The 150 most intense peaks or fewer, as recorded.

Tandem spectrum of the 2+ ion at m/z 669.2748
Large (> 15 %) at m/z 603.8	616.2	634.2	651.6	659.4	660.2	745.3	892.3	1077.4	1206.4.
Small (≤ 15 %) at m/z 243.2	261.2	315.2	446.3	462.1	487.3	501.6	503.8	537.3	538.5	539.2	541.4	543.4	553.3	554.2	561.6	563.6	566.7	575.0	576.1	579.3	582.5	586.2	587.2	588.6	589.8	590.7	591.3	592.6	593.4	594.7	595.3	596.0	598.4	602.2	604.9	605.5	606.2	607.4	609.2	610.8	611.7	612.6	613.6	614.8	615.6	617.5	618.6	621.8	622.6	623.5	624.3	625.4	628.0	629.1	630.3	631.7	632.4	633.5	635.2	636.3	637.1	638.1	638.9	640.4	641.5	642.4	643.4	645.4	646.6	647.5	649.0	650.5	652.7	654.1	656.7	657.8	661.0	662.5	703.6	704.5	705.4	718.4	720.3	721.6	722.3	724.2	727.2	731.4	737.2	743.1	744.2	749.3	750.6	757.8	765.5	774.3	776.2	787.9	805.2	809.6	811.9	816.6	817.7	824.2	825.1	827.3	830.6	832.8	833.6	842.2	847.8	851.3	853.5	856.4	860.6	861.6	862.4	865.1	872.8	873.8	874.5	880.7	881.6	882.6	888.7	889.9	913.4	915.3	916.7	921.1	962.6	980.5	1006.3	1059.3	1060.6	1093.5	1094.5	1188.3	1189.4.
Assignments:
y2	261.2
y4	446.3
y5	593.4
y6	722.3
y7	851.3
b4	487.3
b5	616.2
b6	745.3
b7	892.3
b8	1006.3
b9	1077.4
b10	1206.4
b6-18	727.2
b9-18	1059.3
b10-17	1189.4
p-18(2+)	660.2
Assignment: LEDEEEM[Oxidation]NAEL (prob. 0.99)
Mods: oxidation on M7
Matched intensity: 30%
Precursor neutral mass: 1336.535 Da
Peptide ends: one end was not made by the enzyme
Order taken from the database: L1-E4

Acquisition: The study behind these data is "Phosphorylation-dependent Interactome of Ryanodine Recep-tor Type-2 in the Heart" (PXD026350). The sample is from Mus musculus. Recorded for this sample: material: heart ventricle lysate; treatment: IgG isotype control antibody. Enzyme: trypsin. Fragmentation was carried out by CID, with LTQ Orbitrap Discovery as the instrument. Fragment masses are of low resolution, good to about 0.5 m/z.